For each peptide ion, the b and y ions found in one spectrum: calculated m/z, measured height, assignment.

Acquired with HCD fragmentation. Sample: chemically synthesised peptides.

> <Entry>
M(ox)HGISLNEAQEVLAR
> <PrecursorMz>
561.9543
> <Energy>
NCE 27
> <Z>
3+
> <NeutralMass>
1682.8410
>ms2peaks
pk 175.119 11 <y1+>
pk 246.156 31 <y2+>
pk 285.102 11 <b2+>
pk 359.240 39 <y3+>
pk 385.187 9 <b7++>
pk 449.708 65 <b8++>
pk 455.207 23 <b4+>
pk 458.309 56 <y4+>
pk 485.227 19 <b9++>
pk 542.239 18 <b5+>
pk 587.351 100 <y5+>
pk 655.323 32 <b6+>
pk 715.410 93 <y6+>
pk 769.366 51 <b7+>
pk 786.447 27 <y7+>
pk 898.409 40 <b8+>
pk 915.489 11 <y8+>
pk 969.446 22 <b9+>
//

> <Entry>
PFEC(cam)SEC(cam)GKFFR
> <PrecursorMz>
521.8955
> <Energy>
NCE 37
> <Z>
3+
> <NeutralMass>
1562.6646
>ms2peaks
pk 175.119 58 <y1+>
pk 235.132 1 <y3++>
pk 245.128 45 <b2+>
pk 299.179 2 <y4++>
pk 322.187 47 <y2+>
pk 327.690 4 <y5++>
pk 374.171 25 <b3+>
pk 407.705 33 <y6++>
pk 469.256 100 <y3+>
pk 472.226 6 <y7++>
pk 515.742 23 <y8++>
pk 534.202 9 <b4+>
pk 595.758 46 <y9++>
pk 597.351 23 <y4+>
pk 621.234 4 <b5+>
pk 654.372 82 <y5+>
pk 660.279 15 <y10++>
pk 733.813 11 <y11++>
pk 750.276 2 <b6+>
pk 814.403 76 <y6+>
pk 943.445 34 <y7+>
pk 1030.477 66 <y8+>
pk 1190.508 36 <y9+>
pk 1319.551 5 <y10+>
//

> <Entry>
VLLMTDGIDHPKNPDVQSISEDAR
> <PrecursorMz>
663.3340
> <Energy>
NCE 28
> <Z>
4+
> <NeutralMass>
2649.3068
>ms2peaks
pk 175.119 2 <y1+>
pk 213.160 100 <b2+>
pk 246.156 39 <y2+>
pk 289.132 2 <y5++>
pk 326.244 22 <b3+>
pk 345.674 2 <y6++>
pk 361.183 5 <y3+>
pk 389.190 1 <y7++>
pk 453.220 4 <y8++>
pk 457.284 2 <b4+>
pk 490.226 8 <y4+>
pk 502.754 1 <y9++>
pk 548.279 1 <b10++>
pk 549.612 1 <b15+++>
pk 558.332 1 <b5+>
pk 564.948 1 <y15+++>
pk 577.258 47 <y5+>
pk 582.635 1 <b16+++>
pk 608.794 8 <y11++>
pk 625.321 1 <b17+++>
pk 659.992 4 <y18+++>
pk 665.815 2 <y12++>
pk 673.359 1 <b6+>
pk 690.342 12 <y6+>
pk 698.335 4 <y19+++>
pk 729.863 1 <y13++>
pk 730.380 1 <b7+>
pk 732.017 23 <y20+++>
pk 775.697 34 <y21+++>
pk 777.374 31 <y7+>
pk 778.389 19 <y14++>
pk 802.393 1 <b22+++>
pk 813.392 80 <y22+++>
pk 823.914 4 <b15++>
pk 846.919 4 <y15++>
pk 851.087 12 <y23+++>
pk 873.448 2 <b16++>
pk 904.432 4 <y16++>
pk 905.432 13 <y8+>
pk 937.477 1 <b17++>
pk 980.993 2 <b18++>
pk 989.485 3 <y18++>
pk 1004.501 4 <y9+>
pk 1046.998 3 <y19++>
pk 1097.522 15 <y20++>
pk 1119.528 1 <y10+>
pk 1163.042 2 <y21++>
pk 1216.580 2 <y11+>
pk 1330.623 1 <y12+>
//

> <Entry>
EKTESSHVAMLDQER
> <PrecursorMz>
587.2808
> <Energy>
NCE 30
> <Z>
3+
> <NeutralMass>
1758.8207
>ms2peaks
pk 175.119 8 <y1+>
pk 258.145 4 <b2+>
pk 304.162 1 <y2+>
pk 330.669 1 <y5++>
pk 359.193 1 <b3+>
pk 396.189 2 <y6++>
pk 400.183 19 <b7++>
pk 431.708 2 <y7++>
pk 432.220 18 <y3+>
pk 449.717 8 <b8++>
pk 485.235 7 <b9++>
pk 547.247 25 <y4+>
pk 549.772 9 <y9++>
pk 550.756 3 <b10++>
pk 575.267 12 <b5+>
pk 593.288 8 <y10++>
pk 636.804 12 <y11++>
pk 660.331 34 <y5+>
pk 701.325 15 <y12++>
pk 751.849 76 <y13++>
pk 791.372 45 <y6+>
pk 799.358 11 <b7+>
pk 815.896 2 <y14++>
pk 862.409 100 <y7+>
pk 961.477 23 <y8+>
pk 1098.536 1 <y9+>
pk 1272.600 1 <y11+>
//

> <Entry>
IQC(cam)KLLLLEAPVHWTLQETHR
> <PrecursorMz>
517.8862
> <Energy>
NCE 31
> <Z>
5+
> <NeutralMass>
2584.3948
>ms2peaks
pk 156.593 3 <y2++>
pk 175.119 21 <y1+>
pk 207.116 9 <y3++>
pk 242.150 28 <b2+>
pk 265.641 2 <b4++>
pk 312.178 18 <y2+>
pk 322.183 8 <b5++>
pk 335.667 4 <y5++>
pk 378.725 11 <b6++>
pk 392.209 4 <y6++>
pk 402.181 5 <b3+>
pk 403.204 4 <y9+++>
pk 413.226 31 <y3+>
pk 435.267 6 <b7++>
pk 442.733 4 <y7++>
pk 468.577 19 <y11+++>
pk 492.257 16 <y12+++>
pk 530.276 16 <b4+>
pk 535.271 2 <y13+++>
pk 535.773 13 <y8++>
pk 542.268 47 <y4+>
pk 556.331 2 <b9++>
pk 572.965 6 <y14+++>
pk 604.302 60 <y9++>
pk 643.360 36 <b5+>
pk 648.355 2 <y16+++>
pk 653.836 9 <y10++>
pk 670.327 36 <y5+>
pk 702.363 100 <y11++>
pk 737.881 89 <y12++>
pk 756.444 34 <b6+>
pk 758.439 5 <b13++>
pk 783.411 21 <y6+>
pk 802.402 65 <y13++>
pk 858.944 38 <y14++>
pk 869.528 18 <b7+>
pk 884.458 36 <y7+>
pk 902.003 3 <b15++>
pk 915.487 7 <y15++>
pk 958.545 2 <b16++>
pk 1070.538 35 <y8+>
pk 1207.597 10 <y9+>
pk 1306.665 4 <y10+>
pk 1403.718 2 <y11+>
//

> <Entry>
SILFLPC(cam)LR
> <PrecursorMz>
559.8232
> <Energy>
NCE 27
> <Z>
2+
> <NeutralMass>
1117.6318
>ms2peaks
pk 175.119 2 <y1+>
pk 201.123 52 <b2+>
pk 273.147 2 <y4++>
pk 288.203 1 <y2+>
pk 314.207 32 <b3+>
pk 329.689 7 <y5++>
pk 403.223 1 <y6++>
pk 448.234 1 <y3+>
pk 459.765 6 <y7++>
pk 461.276 14 <b4+>
pk 545.286 100 <y4+>
pk 574.360 3 <b5+>
pk 658.370 44 <y5+>
pk 805.439 61 <y6+>
pk 918.523 45 <y7+>
//

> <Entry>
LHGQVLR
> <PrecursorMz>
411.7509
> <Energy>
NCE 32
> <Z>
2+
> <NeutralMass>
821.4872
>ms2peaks
pk 175.119 15 <y1+>
pk 251.150 30 <b2+>
pk 288.203 2 <y2+>
pk 308.172 2 <b3+>
pk 355.209 85 <y6++>
pk 387.271 3 <y3+>
pk 436.230 1 <b4+>
pk 515.330 7 <y4+>
pk 535.299 3 <b5+>
pk 572.352 100 <y5+>
pk 709.410 6 <y6+>
//

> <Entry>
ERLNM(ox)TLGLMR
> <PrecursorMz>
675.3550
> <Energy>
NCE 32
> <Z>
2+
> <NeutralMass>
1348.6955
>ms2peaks
pk 175.119 100 <y1+>
pk 286.151 13 <b2+>
pk 476.265 23 <y4+>
pk 589.349 31 <y5+>
pk 690.397 18 <y6+>
pk 931.467 9 <b8+>
pk 951.475 11 <y8+>
pk 1044.551 13 <b9+>
pk 1064.559 17 <y9+>
pk 1175.591 17 <b10+>
//

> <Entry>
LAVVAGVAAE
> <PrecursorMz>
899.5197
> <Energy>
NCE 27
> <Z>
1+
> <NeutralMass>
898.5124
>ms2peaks
pk 148.060 2 <y1+>
pk 185.128 5 <b2+>
pk 219.098 5 <y2+>
pk 284.197 22 <b3+>
pk 290.135 7 <y3+>
pk 383.265 17 <b4+>
pk 389.203 3 <y4+>
pk 446.225 6 <y5+>
pk 454.302 21 <b5+>
pk 511.324 100 <b6+>
pk 517.262 17 <y6+>
pk 610.392 55 <b7+>
pk 616.330 9 <y7+>
pk 681.429 42 <b8+>
pk 715.398 3 <y8+>
pk 752.466 15 <b9+>
//

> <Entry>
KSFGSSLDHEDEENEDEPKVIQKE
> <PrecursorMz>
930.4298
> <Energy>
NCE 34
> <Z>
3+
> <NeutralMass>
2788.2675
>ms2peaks
pk 148.060 15 <y1+>
pk 216.134 21 <b2+>
pk 276.155 100 <y2+>
pk 363.203 11 <b3+>
pk 404.214 28 <y3+>
pk 420.224 7 <b4+>
pk 421.261 6 <y7++>
pk 480.233 16 <b9++>
pk 507.256 6 <b5+>
pk 517.298 31 <y4+>
pk 544.754 14 <b10++>
pk 594.288 6 <b6+>
pk 602.267 38 <b11++>
pk 616.366 14 <y5+>
pk 666.789 22 <b12++>
pk 707.372 9 <b7+>
pk 731.310 17 <b13++>
pk 744.461 5 <y6+>
pk 788.332 16 <b14++>
pk 822.399 54 <b8+>
pk 841.514 42 <y7+>
pk 852.853 12 <b15++>
pk 910.366 28 <b16++>
pk 959.458 16 <b9+>
pk 970.557 8 <y8+>
pk 974.888 22 <b17++>
pk 984.445 5 <y16++>
pk 1085.584 9 <y9+>
pk 1088.501 10 <b10+>
pk 1185.533 7 <y20++>
pk 1193.538 8 <b21++>
pk 1203.528 12 <b11+>
pk 1287.578 9 <y22++>
//

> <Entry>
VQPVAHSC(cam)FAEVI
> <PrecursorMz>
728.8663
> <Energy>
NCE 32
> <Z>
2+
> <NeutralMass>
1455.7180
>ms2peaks
pk 132.102 14 <y1+>
pk 228.134 100 <b2+>
pk 231.170 34 <y2+>
pk 325.187 6 <b3+>
pk 424.255 5 <b4+>
pk 513.745 2 <b9++>
pk 549.263 2 <b10++>
pk 613.785 6 <b11++>
pk 632.352 6 <b6+>
pk 719.383 6 <b7+>
pk 879.414 6 <b8+>
pk 962.440 6 <y8+>
pk 1026.483 9 <b9+>
pk 1033.477 3 <y9+>
pk 1097.520 15 <b10+>
pk 1226.562 48 <b11+>
pk 1229.598 47 <y11+>
pk 1325.631 2 <b12+>
//

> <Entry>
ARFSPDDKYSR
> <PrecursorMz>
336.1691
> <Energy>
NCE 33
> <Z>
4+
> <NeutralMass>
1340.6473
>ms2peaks
pk 175.119 94 <y1+>
pk 228.146 74 <b2+>
pk 262.151 44 <y2+>
pk 277.158 12 <y4++>
pk 334.672 12 <y5++>
pk 375.214 31 <b3+>
pk 392.185 18 <y6++>
pk 425.214 100 <y3+>
pk 440.712 19 <y7++>
pk 462.246 24 <b4+>
pk 553.309 55 <y4+>
pk 668.336 33 <y5+>
pk 783.363 55 <y6+>
//

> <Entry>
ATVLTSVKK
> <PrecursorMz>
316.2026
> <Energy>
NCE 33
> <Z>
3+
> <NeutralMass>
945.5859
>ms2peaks
pk 147.113 30 <y1+>
pk 173.092 26 <b2+>
pk 187.642 1 <y3++>
pk 231.158 2 <y4++>
pk 272.160 1 <b3+>
pk 275.208 96 <y2+>
pk 281.682 5 <y5++>
pk 338.224 5 <y6++>
pk 374.276 24 <y3+>
pk 461.308 55 <y4+>
pk 562.356 100 <y5+>
pk 675.440 59 <y6+>
pk 774.508 2 <y7+>
//

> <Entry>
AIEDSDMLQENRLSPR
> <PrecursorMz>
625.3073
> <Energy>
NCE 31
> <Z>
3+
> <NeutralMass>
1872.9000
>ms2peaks
pk 175.119 1 <y1+>
pk 185.128 14 <b2+>
pk 272.172 1 <y2+>
pk 314.171 1 <b3+>
pk 359.204 1 <y3+>
pk 371.720 3 <y6++>
pk 429.198 1 <b4+>
pk 436.241 2 <y7++>
pk 472.288 1 <y4+>
pk 500.270 5 <y8++>
pk 556.812 7 <y9++>
pk 622.332 19 <y10++>
pk 679.846 8 <y11++>
pk 723.362 29 <y12++>
pk 742.432 1 <y6+>
pk 780.875 36 <y13++>
pk 845.397 100 <y14++>
pk 850.401 1 <b15++>
pk 901.939 2 <y15++>
//